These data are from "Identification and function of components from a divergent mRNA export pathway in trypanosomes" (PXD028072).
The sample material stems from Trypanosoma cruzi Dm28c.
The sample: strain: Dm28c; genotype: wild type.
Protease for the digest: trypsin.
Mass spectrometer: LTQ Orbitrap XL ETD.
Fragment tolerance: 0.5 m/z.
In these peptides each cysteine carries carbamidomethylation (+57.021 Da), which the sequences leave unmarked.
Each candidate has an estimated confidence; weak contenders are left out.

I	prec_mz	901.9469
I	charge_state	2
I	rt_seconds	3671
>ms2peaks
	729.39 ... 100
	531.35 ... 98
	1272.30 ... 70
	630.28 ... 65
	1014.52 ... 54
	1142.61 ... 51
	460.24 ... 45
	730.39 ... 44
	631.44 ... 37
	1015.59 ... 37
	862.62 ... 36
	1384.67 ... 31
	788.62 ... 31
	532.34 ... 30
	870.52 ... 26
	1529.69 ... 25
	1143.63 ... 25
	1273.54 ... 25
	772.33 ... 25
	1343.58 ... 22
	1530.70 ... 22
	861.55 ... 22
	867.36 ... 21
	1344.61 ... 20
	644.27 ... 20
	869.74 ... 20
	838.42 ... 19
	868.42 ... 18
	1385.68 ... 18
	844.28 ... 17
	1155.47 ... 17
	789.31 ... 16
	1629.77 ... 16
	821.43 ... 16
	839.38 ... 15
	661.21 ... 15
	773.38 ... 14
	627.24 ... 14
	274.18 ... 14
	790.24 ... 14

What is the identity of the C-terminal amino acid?
Residue: arginine (R).

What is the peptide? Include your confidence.
GDM(+15.99)VNQQIGDVVAWVR
How sure: 99%
Alternative assignments: none found

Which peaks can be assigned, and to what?
y_2: 274.18
y_3: 460.24
y_4: 531.35
y_4 13C: 532.34
y_5: 630.28
b_6-NH3: 644.27
b_6: 661.21
y_6: 729.39
y_6 13C: 730.39
b_7-NH3: 772.33
b_7-NH3 13C: 773.38
b_7: 789.31
y_7: 844.28
y_9: 1014.52
y_9 13C: 1015.59
y_10: 1142.61
y_10 13C: 1143.63
b_11-H2O: 1155.47
b_13: 1343.58
b_13 13C: 1344.61
y_12: 1384.67
y_12 13C: 1385.68
b_14: 1529.69
b_14 13C: 1530.70